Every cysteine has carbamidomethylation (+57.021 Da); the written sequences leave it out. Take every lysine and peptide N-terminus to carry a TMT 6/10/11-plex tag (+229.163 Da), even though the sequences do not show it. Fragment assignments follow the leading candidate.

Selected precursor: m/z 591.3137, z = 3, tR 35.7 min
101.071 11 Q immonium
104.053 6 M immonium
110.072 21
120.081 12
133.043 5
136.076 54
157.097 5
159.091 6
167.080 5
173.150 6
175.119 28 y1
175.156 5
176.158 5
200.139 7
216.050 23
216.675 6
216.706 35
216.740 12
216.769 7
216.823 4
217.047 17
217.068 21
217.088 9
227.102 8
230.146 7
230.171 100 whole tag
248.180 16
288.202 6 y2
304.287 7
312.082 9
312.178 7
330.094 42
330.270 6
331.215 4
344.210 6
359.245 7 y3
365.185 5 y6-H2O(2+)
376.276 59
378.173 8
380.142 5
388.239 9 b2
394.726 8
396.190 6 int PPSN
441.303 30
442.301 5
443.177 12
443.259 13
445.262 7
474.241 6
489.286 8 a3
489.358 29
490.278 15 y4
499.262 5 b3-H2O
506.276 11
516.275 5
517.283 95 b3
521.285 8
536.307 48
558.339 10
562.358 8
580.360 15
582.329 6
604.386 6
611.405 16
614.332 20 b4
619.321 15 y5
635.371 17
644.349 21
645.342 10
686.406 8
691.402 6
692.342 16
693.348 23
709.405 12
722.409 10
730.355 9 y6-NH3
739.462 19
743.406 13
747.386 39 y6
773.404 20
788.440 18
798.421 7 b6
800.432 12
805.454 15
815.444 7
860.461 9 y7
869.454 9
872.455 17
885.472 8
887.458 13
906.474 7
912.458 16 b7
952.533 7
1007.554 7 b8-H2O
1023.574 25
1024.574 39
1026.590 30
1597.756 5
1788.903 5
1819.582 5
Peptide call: SAEPPSNIQEMALR [confident, 99%]
Mods: only the fixed ones; Formula: C72[13C]4H127N20[15N]O25S; Cleavages seen: 11 of 13; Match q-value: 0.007; Precursor neutral mass: 1770.919 Da; Order not shown by the fragments: S1-A2, P5-S6

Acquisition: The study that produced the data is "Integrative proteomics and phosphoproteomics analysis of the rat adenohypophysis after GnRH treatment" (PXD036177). The sample was obtained from Rattus norvegicus. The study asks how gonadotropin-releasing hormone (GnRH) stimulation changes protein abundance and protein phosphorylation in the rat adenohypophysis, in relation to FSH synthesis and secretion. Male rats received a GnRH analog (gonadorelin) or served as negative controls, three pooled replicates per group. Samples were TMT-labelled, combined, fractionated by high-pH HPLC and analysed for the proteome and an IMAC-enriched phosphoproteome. enzyme=trypsin. Setup: Q Exactive HF, HCD.